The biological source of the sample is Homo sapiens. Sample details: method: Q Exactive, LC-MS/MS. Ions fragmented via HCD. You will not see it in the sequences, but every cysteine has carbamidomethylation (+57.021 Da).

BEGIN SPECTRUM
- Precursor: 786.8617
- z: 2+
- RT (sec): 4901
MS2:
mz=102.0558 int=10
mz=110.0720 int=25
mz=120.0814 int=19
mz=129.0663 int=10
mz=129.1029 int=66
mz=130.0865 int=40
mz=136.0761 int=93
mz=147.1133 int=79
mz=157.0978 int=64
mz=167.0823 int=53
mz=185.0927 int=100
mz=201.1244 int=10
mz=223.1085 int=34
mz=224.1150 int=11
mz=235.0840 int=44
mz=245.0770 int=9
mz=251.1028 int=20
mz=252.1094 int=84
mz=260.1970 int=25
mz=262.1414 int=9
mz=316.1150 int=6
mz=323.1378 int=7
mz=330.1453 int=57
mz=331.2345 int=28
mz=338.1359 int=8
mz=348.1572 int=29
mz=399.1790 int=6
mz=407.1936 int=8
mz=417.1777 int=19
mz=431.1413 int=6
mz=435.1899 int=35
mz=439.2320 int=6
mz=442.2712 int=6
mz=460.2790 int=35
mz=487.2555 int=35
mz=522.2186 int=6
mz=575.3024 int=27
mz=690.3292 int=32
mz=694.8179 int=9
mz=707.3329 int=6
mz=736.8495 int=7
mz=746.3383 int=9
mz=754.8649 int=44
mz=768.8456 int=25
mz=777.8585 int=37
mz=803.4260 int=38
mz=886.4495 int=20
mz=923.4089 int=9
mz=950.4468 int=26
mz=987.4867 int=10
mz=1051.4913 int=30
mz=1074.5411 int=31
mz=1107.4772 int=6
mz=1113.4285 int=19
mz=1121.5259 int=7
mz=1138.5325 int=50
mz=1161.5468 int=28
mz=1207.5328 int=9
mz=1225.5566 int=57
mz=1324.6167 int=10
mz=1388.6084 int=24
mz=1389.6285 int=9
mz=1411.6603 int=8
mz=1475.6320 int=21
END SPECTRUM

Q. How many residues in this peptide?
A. 14 residues long.

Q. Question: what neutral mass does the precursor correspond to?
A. Using (m/z − 1.00728) × 2, the mass is 1571.709 Da.

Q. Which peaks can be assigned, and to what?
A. 147.1133 y1+, 260.1970 y2+, 331.2345 y3+, 460.2790 y4+, 575.3024 y5+, 690.3292 y6+, 803.4260 y7+, 950.4468 y8+, 1051.4913 y9+, 1138.5325 y10+, 1225.5566 y11+, 1388.6084 y12+, 694.8179 y12++, 1475.6320 y13+, 185.0927 b2+, 348.1572 b3+, 435.1899 b4+, 522.2186 b5+, 1113.4285 b10+, 129.1029 y1-H2O+, 130.0865 y1-NH3+, 442.2712 y4-H2O+, 886.4495 y8-CH4SO+, 1207.5328 y11-H2O+, 1411.6603 y13-CH4SO+, 167.0823 b2-H2O+, 330.1453 b3-H2O+, 417.1777 b4-H2O+, 157.0978 a2+, 407.1936 a4+, 754.8649 prec-CH4SO++, 777.8585 prec-H2O++, 223.1085 int SY-CO, 245.0770 int DE, 251.1028 int SY, 316.1150 int DEA, 338.1359 int SYS, 431.1413 int DDEA, 102.0558 imm E, 136.0761 imm Y

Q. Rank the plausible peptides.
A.
1) PSYSSTM[Oxidation]IDDEALK, near certain

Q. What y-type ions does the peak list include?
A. y1, y2, y3, y4, y5, y6, y7, y8, y9, y10, y11, y12 and y13.

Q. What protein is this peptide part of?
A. 5'-AMP-activated protein kinase catalytic subunit alpha-1 (PRKAA1, Q13131), residues 292 to 305.

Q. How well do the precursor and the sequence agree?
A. The m/z calculates to 786.8585, so the error is +4.0 ppm.